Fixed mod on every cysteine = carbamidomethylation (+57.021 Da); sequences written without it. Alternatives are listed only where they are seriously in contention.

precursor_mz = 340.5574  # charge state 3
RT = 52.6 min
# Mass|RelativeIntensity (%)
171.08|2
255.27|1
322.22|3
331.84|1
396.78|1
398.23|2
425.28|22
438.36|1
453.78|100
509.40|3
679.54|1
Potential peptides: {"IGGIGLAFK(+8.01)K(+8.01)": "very high, 99%"}
Modified residues: a heavy SILAC label on K9 and a heavy SILAC label on K10 | Elemental formula: C36[13C]12H82N8[15N]4O11 | Calculated mass: 1018.6510 Da | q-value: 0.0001 | Protein's organism: Staphylococcus aureus | Observed mass: 1018.650 Da
Fragment ions:
171.08: b2
398.23: b5
425.28: y8++
438.36: y3
453.78: y9++
509.40: y4
679.54: y6

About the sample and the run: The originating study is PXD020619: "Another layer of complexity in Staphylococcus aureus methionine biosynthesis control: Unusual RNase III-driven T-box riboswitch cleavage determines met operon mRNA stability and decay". Sample species: Staphylococcus aureus subsp. aureus str. Newman. Digestion was done with trypsin. Frag. method: CID. Fragment masses are of low resolution, good to about 0.5 m/z.